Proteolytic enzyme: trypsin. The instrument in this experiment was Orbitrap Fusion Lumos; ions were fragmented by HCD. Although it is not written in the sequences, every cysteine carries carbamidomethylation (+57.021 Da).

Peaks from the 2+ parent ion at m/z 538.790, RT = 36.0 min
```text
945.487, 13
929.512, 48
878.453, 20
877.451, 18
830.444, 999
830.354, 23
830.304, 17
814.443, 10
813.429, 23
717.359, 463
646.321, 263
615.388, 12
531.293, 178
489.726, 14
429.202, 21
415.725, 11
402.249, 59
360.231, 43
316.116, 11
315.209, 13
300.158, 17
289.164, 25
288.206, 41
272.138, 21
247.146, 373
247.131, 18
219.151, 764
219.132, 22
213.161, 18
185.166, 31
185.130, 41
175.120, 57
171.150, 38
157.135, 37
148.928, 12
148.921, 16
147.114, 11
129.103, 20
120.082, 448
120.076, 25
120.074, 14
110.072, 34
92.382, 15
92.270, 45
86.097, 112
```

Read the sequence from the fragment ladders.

The uncharged mass of the precursor at m/z 538.790 (2+) is 1075.565 Da.

Series: y; read from: C-terminus; start: water plus a proton (19.018):
y1 175.120: +156.102 = R
y2 289.164: +114.044 = N
y3 402.249: +113.085 = L/I
y4 531.293: +129.044 = E
y5 646.321: +115.028 = D
y6 717.359: +71.038 = A
y7 830.444: +113.085 = L/I
y8 929.512: +99.068 = V
Last y ion to whole peptide (MH+): 147.06 = F

b series, read from the N-terminus, beginning at a proton (1.007):
b2 247.146: +246.139 = a gap consistent with F + V
b3 360.231: +113.085 = L/I

FVLADEINR is the matched peptide, and its calculated mass is 1075.566 Da. Note that the steps do not separate L from I.

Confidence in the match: 99%
What each peak is: {"175.120": "y1", "289.164": "y2", "402.249": "y3", "531.293": "y4", "646.321": "y5", "717.359": "y6", "830.444": "y7", "415.725": "y7²⁺", "929.512": "y8", "247.146": "b2", "360.231": "b3", "272.138": "y2-NH3", "219.151": "a2", "157.135": "internal-LA-CO", "185.130": "internal-LA", "185.166": "internal-VL-CO", "213.161": "internal-VL", "300.158": "internal-LAD", "316.116": "internal-ADE", "429.202": "internal-LADE", "86.097": "imm L/I", "120.082": "imm F"}